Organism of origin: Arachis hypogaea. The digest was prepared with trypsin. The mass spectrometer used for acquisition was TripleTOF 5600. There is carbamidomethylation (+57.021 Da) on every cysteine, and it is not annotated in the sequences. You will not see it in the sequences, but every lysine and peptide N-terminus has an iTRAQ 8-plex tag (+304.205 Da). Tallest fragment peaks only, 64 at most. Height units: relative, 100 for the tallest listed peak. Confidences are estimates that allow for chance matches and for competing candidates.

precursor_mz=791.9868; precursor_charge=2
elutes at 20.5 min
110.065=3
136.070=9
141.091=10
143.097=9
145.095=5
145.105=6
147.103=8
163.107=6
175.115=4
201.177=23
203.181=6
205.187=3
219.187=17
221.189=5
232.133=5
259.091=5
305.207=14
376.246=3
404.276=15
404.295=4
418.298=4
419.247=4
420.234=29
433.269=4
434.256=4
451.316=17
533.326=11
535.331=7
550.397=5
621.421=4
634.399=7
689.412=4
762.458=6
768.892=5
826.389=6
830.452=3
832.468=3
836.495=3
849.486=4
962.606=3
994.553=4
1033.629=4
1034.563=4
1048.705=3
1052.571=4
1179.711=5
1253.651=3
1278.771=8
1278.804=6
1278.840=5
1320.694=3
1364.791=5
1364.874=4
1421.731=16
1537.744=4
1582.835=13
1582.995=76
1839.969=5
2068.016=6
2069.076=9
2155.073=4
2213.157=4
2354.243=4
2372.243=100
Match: VMVQSLAVK
How sure: very likely, 90%
PTMs: only the fixed ones
Molecular formula: C57[13C]14H127N17[15N]2O18S
Monoisotopic mass: 1581.9738 Da
Error: -9.3 ppm
Matched intensity: 25%
Backbone bonds with an ion: 8 of 8
Precursor neutral mass: 1581.959 Da
Explained peaks: b1 (404.28); y1 (451.32); b2 (535.33); y2 (550.40); y3 (621.42); b3 (634.40); b4 (762.46); b5-NH3 (832.47); b5 (849.49); y8 (1179.71); p (1583.00)